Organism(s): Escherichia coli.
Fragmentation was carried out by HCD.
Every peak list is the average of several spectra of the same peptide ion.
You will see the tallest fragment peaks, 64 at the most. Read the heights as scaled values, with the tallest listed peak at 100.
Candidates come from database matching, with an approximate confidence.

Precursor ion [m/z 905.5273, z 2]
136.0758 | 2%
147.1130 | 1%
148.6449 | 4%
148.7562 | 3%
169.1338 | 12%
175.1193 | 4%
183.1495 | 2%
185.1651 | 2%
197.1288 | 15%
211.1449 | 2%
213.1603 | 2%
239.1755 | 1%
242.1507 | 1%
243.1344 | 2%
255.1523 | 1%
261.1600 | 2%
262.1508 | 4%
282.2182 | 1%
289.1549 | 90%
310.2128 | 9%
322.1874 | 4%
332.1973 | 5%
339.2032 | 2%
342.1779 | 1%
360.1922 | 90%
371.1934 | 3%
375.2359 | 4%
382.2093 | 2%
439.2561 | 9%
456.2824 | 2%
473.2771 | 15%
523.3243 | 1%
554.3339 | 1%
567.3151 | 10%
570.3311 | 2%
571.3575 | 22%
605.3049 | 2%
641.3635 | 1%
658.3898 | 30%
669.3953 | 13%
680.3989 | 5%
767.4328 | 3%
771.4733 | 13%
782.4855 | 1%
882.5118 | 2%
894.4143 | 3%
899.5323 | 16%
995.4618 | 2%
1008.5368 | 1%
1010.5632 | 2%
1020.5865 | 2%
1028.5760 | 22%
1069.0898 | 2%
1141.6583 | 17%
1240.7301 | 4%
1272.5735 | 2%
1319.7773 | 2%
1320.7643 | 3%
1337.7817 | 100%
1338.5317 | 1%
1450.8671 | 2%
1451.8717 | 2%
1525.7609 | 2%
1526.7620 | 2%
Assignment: [Formyl]-IFALPVIEQISPVLSR [0.99]
PTMs: formylation on the N-terminus; Calculated monoisotopic mass: 1809.0400 Da; Protein match: Putative glucose-6-phosphate 1-epimerase (yeaD, P39173); Order not shown by the fragments: I1-F2, P12-V13
What each peak is: 175.1193 = y1; 262.1508 = y2; 375.2359 = y3; 571.3575 = y5; 658.3898 = y6; 771.4733 = y7; 899.5323 = y8; 1028.5760 = y9; 1141.6583 = y10; 1240.7301 = y11; 1337.7817 = y12; 1450.8671 = y13; 289.1549 = b2; 360.1922 = b3; 473.2771 = b4; 570.3311 = b5; 669.3953 = b6; 782.4855 = b7; 554.3339 = y5-NH3; 641.3635 = y6-NH3; 882.5118 = y8-NH3; 1010.5632 = y9-H2O; 1320.7643 = y12-NH3; 342.1779 = b3-H2O; 261.1600 = a2; 332.1973 = a3; 169.1338 = int. PV-CO; 183.1495 = int. LP-CO; 185.1651 = int. VI-CO; 197.1288 = int. PV; 211.1449 = int. LP; 213.1603 = int. VI; 242.1507 = int. QI; 243.1344 = int. IE; 310.2128 = int. LPV; 371.1934 = int. IEQ; 439.2561 = int. PVIE; 567.3151 = int. PVIEQ; 680.3989 = int. PVIEQI; 1451.8717 = y13 iso1